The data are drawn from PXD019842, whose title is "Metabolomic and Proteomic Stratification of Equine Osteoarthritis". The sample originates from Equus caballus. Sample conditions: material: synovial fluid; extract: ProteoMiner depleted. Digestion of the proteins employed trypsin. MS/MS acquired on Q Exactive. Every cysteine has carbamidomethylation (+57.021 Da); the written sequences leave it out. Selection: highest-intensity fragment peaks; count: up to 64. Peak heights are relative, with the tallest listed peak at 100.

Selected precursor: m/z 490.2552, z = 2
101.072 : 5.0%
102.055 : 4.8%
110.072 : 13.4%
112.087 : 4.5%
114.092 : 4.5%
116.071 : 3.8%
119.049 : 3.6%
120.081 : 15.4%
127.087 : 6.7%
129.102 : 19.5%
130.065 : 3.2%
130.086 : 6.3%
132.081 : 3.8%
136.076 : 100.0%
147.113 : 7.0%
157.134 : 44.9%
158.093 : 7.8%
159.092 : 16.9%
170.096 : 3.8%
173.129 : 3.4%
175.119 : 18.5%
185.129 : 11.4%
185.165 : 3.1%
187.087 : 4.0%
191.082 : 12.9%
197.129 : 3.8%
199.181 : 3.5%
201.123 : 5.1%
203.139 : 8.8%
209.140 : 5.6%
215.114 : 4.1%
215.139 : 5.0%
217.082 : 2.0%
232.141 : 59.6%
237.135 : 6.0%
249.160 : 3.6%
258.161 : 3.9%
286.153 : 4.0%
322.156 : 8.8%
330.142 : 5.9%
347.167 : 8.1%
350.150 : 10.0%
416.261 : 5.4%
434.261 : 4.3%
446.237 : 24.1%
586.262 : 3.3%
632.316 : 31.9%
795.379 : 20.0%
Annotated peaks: y1 +R 175.12, y2 +G 232.14, y3 +D 347.17, y4 +V 446.24, y5 +W 632.32, y6 +Y 795.38, b2 +AL 185.13, y1-NH3 158.09, y2-NH3 215.11, y3-NH3 330.14, a2 157.13, WV-CO internal 258.16, WV internal 286.15, YW-CO internal 322.16, YW internal 350.15, immonium R-NH3 112.09, immonium Y 136.08, immonium W 159.09
Peptide candidates:
1. ALYWVDGR 99%
Modifications: none
Elemental formula: C46H66N12O12
Intensity explained: 68%
Cleavages seen: 6 of 7
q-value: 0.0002
Species: Equus caballus
Residues the ladder does not order: A1-L2